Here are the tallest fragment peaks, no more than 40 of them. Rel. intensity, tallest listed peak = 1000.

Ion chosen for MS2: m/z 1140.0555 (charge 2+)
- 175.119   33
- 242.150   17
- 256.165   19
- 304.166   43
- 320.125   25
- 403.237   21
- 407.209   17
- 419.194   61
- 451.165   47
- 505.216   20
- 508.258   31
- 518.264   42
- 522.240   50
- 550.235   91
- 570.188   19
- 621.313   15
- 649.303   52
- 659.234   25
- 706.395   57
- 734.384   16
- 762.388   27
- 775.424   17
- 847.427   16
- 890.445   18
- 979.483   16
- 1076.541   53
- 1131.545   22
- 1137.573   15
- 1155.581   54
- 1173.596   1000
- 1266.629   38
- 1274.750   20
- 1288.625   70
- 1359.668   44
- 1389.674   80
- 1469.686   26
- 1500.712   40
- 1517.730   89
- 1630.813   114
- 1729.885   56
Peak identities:
175.119 y1
407.209 y3
508.258 y4
706.395 y6
979.483 y9
1076.541 y10
1173.596 y11
1288.625 y12
1389.674 y13
1517.730 y14
1630.813 y15
1729.885 y16
451.165 b4
550.235 b5
649.303 b6
762.388 b7
890.445 b8
1155.581 y11-H2O
1500.712 y14-NH3
522.240 a5
1131.545 parent-NH3²⁺
242.150 int(LQ)
256.165 int(GVV)
304.166 int(FGV)
320.125 int(DFG)
403.237 int(FGVV)
419.194 int(DFGV)
Best hit: MDFGVVLQTDPPASDVVTTMR (confidence 0.99)
Mods: none; Cleavages seen: 13 of 20; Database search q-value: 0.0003; Protein: F420-dependent glucose-6-phosphate dehydrogenase (fgd3, A0ABY3YWT6); Residues: 1-21; Organism: Streptomyces rimosus

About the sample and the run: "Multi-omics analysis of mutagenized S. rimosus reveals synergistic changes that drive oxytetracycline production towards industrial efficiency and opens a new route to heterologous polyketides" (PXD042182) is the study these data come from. This one is from Streptomyces rimosus subsp. rimosus. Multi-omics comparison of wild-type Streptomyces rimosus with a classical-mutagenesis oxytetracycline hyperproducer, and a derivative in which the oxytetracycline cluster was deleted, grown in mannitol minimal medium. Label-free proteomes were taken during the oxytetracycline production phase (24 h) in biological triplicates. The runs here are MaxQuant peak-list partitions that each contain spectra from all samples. The sample: material: cells. Protease: trypsin. Instrument used: Q Exactive HF. Fragment peaks have been charge-reduced to 1+ wherever their charge could be determined.